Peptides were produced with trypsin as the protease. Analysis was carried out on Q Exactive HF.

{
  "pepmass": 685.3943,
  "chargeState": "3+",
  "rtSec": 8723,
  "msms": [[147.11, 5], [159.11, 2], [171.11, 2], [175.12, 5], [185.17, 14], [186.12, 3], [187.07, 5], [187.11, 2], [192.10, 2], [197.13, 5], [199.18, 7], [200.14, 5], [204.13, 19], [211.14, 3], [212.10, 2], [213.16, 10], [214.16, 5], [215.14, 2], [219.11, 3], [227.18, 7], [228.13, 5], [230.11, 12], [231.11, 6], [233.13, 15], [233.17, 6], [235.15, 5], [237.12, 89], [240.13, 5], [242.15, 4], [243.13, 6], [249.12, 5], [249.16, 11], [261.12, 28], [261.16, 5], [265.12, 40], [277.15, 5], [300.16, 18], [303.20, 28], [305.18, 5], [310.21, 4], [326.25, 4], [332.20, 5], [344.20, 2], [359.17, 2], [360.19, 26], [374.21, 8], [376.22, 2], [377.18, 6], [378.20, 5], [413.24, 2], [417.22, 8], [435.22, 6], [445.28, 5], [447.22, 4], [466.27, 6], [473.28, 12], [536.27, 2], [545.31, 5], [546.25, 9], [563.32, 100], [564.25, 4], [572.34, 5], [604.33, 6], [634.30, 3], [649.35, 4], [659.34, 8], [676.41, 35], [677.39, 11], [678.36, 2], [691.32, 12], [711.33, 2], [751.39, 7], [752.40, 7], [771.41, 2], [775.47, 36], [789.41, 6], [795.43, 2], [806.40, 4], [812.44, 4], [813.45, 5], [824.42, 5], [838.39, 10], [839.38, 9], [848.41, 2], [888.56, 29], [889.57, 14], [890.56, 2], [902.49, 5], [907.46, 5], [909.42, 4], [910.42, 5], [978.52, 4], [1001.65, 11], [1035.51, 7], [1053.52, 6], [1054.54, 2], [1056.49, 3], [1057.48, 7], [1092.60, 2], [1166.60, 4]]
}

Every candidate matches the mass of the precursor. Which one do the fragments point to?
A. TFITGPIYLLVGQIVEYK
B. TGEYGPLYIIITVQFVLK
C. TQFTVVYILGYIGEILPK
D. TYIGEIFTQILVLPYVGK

Option D: TYIGEIFTQILVLPYVGK. Match counts for b and y ions: 2 for A, 1 for B, 3 for C and 15 for D.

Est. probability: 99%
What each peak is: y5 (563.32), a2 (237.12), b2 (265.12), y7 (775.47), y6 (676.41), y8 (888.56), PY internal (261.12), y3 (303.20), b3-H2O (360.19), y2 (204.13), IGE internal (300.16), PY-CO internal (233.13), LV-CO internal (185.17), VLPY internal (473.28), TQ internal (230.11), YI-CO internal (249.16), y9 (1001.65), LV internal (213.16), b5-H2O (546.25), b6-H2O (659.34), LPY internal (374.21), b4-H2O (417.22), IL internal (227.18), IL-CO internal (199.18), b9-H2O (1035.51), y4 (466.27), EI internal (243.13), IF-CO internal (233.17), b9 (1053.52), b4 (435.22), FT-H2O internal (231.11), FTQ internal (377.18), IF internal (261.16), b3 (378.20), QI-CO internal (214.16), FT internal (249.12), y1 (147.11), YI internal (277.15), b8-H2O (907.46), b7 (824.42), GE internal (187.07), VLP internal (310.21), ILV internal (326.25), GEIF internal (447.22), b7-H2O (806.40), b10 (1166.60), QI internal (242.15), y2-H2O (186.12), LP internal (211.14), y2-NH3 (187.11), IGEI internal (413.24), FTQ-H2O internal (359.17), EI-CO internal (215.14), TQ-H2O internal (212.10), IG internal (171.11)